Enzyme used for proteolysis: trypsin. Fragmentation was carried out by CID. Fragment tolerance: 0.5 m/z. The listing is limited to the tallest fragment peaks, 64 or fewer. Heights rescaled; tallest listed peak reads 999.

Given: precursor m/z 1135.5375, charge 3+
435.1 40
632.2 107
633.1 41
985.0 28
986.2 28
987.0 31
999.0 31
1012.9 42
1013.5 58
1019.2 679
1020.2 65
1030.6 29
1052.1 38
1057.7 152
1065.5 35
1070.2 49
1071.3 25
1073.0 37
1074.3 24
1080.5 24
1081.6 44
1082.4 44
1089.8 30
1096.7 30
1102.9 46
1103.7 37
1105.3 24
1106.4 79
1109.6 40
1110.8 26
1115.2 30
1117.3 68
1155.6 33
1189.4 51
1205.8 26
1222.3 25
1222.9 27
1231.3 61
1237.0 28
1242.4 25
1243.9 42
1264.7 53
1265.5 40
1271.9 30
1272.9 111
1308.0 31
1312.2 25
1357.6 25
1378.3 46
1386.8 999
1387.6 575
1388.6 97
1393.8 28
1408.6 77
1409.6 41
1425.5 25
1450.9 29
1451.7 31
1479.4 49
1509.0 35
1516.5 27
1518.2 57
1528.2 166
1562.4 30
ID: FSDPGQPMSFVLEFHFEPNDYFTNPVLTK isolated at M+1
How sure: 65%
Alternative assignments: FSDPGQ[+0.9840]PMSFVLEFHFEPNDYFTNPVLTK, probability 15%; none of these, probability 20%
Fragment assignments for the first candidate: 632.2 is b6 | 633.1 is b6 isotope | 985.0 is y16++ | 1019.2 is y26+++ | 1082.4 is y9 | 1155.6 is y19++ | 1272.9 is y21++ | 1386.8 is y23++ | 1408.6 is y12 | 1409.6 is y12 isotope | 1528.2 is y26++